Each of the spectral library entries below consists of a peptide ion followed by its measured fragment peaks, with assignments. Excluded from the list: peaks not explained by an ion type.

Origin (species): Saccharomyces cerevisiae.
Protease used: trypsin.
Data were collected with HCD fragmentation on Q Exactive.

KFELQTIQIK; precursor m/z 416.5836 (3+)
101.071 / 658 [imm. Q]
102.056 / 105 [imm. E]
120.081 / 853 [imm. F]
129.102 / 1000 [y1-H2O]
130.086 / 491 [y1-NH3]
147.113 / 742 [y1]
260.197 / 464 [y2]
343.198 / 339 [LQT internal]
370.244 / 202 [y3-H2O]
371.230 / 428 [y3-NH3]
387.202 / 143 [b3-H2O]
388.256 / 193 [y3]
405.212 / 485 [b3]
490.300 / 108 [a4]
501.342 / 338 [y4]
518.297 / 377 [b4]
602.385 / 402 [y5]
713.414 / 125 [y6-NH3]
Probability: 99%

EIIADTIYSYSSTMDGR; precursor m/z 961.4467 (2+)
136.075 / 14 [imm. Y]
175.119 / 45 [y1]
185.128 / 24 [IA internal]
215.139 / 325 [a2]
217.081 / 24 [DT internal]
225.123 / 50 [b2-H2O]
232.140 / 307 [y2]
243.133 / 424 [b2]
270.108 / 20 [ADT-H2O internal]
288.119 / 50 [ADT internal]
300.153 / 83 [IAD internal]
338.208 / 96 [b3-H2O]
347.166 / 42 [y3]
356.218 / 171 [b3]
401.201 / 59 [IADT internal]
409.244 / 60 [b4-H2O]
427.255 / 56 [b4]
478.207 / 16 [y4]
524.274 / 20 [b5-H2O]
542.280 / 16 [b5]
579.256 / 41 [y5]
625.317 / 212 [b6-H2O]
643.328 / 108 [b6]
666.288 / 65 [y6]
738.401 / 47 [b7-H2O]
753.317 / 227 [y7]
916.382 / 227 [y8]
985.401 / 14 [y9-H2O]
1003.411 / 435 [y9]
1148.458 / 20 [y10-H2O]
1166.476 / 1000 [y10]
1279.562 / 196 [y11]
1380.608 / 219 [y12]
1478.610 / 20 [y13-NH3]
1495.626 / 265 [y13]
1548.660 / 48 [y14-H2O]
1566.670 / 251 [y14]
1679.754 / 79 [y15]
Probability: 99%

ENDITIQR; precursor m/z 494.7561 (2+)
84.045 / 89 [imm. E-H2O]
86.097 / 521 [imm. L/I]
101.070 / 77 [imm. Q]
175.119 / 232 [y1]
226.081 / 137 [b2-H2O]
244.093 / 72 [b2]
303.176 / 135 [y2]
341.104 / 194 [b3-H2O]
416.260 / 269 [y3]
517.307 / 1000 [y4]
630.391 / 117 [y5]
745.411 / 101 [y6]
Probability: 99%